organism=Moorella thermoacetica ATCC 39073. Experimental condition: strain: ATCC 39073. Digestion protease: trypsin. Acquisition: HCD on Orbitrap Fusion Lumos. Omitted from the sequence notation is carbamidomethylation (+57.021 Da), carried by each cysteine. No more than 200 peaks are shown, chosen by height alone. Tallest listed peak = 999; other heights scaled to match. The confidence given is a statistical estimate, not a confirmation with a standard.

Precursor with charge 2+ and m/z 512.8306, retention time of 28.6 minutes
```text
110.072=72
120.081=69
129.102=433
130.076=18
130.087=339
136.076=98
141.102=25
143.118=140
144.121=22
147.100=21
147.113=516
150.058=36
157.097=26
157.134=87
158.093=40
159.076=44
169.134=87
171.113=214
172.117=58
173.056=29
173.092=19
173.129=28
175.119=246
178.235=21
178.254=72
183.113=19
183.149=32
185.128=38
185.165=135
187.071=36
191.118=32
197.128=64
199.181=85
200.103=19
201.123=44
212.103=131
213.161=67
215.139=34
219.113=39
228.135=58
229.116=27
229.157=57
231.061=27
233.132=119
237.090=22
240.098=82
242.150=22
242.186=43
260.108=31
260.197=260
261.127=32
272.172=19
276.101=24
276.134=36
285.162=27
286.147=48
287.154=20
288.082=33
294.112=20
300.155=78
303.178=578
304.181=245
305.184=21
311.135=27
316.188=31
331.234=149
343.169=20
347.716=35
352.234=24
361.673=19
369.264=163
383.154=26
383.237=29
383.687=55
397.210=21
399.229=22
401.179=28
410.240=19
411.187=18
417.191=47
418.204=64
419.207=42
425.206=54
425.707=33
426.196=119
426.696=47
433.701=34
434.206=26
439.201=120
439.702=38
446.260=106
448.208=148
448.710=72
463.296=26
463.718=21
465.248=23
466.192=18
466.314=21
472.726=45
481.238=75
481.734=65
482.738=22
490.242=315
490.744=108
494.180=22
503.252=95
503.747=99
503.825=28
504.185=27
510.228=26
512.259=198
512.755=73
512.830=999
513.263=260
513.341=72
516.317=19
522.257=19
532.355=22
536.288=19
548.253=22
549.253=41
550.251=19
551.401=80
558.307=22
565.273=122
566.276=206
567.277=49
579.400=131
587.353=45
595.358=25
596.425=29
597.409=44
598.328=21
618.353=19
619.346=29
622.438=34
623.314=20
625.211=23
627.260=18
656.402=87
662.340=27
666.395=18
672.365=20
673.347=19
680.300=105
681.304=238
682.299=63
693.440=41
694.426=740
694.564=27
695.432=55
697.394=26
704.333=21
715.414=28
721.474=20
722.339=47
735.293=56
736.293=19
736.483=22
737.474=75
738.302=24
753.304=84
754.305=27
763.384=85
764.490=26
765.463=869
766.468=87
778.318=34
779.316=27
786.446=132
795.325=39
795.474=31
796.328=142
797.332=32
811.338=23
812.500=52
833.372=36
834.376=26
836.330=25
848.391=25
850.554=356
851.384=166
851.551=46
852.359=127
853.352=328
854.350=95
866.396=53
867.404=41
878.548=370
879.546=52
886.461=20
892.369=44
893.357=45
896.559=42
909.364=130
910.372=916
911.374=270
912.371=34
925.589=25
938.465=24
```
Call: VLRPIN(deam)ALK
Confidence in the match: confident, 99%
Other contenders: -
Mods: deamidation on N6 | Explained intensity: 37% | Cleavages seen: 8 of 8 | From protein: Pyruvate:ferredoxin oxidoreductase (Moth_0064, Q2RMD6) | Position in protein: 639-647
Identified fragments: y1-H2O 129.102 | y1-NH3 130.087 | y1 147.113 | a2 185.165 | b2 213.161 | y2-H2O 242.186 | y2 260.197 | IN(deam)A internal 300.155 | y3 331.234 | b6²⁺ 347.716 | b3-NH3 352.234 | b3 369.264 | b7²⁺ 383.237 | PIN(deam)A internal 397.210 | y4 446.260 | y8²⁺ 463.296 | b4 466.314 | prec-H2O²⁺ 503.825 | prec²⁺ 512.830 | a5 551.401 | b5 579.400 | y6 656.402 | b6 694.426 | b6 M+1 695.432 | b7 765.463 | b7 M+1 766.468 | y7-NH3 795.474 | y7 812.500 | a8 850.554 | a8 M+1 851.551 | b8 878.548 | b8 M+1 879.546 | y8 925.589